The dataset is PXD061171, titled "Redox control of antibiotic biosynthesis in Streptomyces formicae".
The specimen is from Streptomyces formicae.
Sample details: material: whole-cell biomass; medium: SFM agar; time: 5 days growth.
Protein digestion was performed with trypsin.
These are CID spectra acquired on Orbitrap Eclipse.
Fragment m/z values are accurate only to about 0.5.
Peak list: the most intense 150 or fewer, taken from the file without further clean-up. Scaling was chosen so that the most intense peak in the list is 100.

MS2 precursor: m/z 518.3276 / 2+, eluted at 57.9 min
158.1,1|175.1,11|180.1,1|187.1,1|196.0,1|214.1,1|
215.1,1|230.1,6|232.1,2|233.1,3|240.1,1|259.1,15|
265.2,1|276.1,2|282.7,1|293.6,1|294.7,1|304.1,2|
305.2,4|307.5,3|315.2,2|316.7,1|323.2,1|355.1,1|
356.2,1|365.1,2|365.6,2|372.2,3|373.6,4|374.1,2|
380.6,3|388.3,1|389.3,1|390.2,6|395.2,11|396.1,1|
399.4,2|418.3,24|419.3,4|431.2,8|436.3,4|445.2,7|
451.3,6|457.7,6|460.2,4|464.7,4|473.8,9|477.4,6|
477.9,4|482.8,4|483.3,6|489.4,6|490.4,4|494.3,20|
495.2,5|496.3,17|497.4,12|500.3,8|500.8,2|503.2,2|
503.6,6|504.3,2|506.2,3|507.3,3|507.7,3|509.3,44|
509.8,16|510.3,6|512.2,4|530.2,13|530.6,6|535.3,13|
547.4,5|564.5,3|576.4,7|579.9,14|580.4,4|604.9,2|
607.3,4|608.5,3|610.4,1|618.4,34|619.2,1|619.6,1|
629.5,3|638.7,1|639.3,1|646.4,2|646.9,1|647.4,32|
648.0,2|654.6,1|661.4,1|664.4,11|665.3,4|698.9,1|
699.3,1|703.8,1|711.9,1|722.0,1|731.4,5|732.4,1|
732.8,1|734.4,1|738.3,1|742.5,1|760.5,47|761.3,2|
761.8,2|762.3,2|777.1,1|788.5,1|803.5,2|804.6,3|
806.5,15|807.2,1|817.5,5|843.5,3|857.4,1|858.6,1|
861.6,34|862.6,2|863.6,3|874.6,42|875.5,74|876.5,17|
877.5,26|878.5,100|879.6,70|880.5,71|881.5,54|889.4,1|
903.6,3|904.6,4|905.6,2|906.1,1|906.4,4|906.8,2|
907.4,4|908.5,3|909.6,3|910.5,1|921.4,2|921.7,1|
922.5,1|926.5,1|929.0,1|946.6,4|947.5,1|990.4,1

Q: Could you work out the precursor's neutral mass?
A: The value is 1034.641 Da, the product of (m/z − 1.00728) and 2.

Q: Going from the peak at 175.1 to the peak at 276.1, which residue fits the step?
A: The match is threonine (T): gap 101.0, residue mass 101.0.

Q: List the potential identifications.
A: [+304.2071]-LASAITR (strong, 95%)

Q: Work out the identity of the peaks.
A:
760.5  b5+
509.3  precursor-H2O++
618.4  y6+
861.6  b6+
647.4  b4+
418.3  b1+
259.1  y2-NH3+
530.2  y5-NH3+
175.1  y1+
576.4  b3+
489.4  b2+
390.2  a1+
419.3  b1+ isotope
460.2  y4+
843.5  b6-H2O+
372.2  y3-NH3+
629.5  b4-H2O+
276.1  y2+
862.6  b6+ isotope

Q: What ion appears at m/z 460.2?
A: m/z 460.2 is due to y4+, that is, the last 4 residues (AITR), charge 1+.

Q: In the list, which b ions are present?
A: b1, b2, b3, b4, b5 and b6.

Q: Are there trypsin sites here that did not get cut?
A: None present.